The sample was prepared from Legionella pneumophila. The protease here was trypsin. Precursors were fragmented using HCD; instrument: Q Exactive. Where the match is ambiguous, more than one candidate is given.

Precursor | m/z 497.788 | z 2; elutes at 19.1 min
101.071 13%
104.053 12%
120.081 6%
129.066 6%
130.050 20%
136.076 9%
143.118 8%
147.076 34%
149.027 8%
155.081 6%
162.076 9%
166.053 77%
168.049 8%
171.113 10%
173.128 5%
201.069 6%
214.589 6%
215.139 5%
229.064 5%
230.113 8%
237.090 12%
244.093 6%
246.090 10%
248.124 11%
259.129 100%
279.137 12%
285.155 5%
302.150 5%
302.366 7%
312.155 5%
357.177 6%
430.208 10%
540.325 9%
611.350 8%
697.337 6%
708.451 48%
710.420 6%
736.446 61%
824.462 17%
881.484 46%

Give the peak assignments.
162.076,y1 +E[Methyl]
259.129,y2 +P
611.350,y5 +RPV
710.420,y6 +V
824.462,y7 +N
881.484,y8 +G
171.113,b2 +IG
285.155,b3 +N
540.325,b5 +VR
736.446,b7 +PV
143.118,a2
708.451,a7

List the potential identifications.
- IGNVRPVPE[Methyl], probability 85%

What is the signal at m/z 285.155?
m/z 285.155 = b3; the first 3 residues (IGN), charge 1+.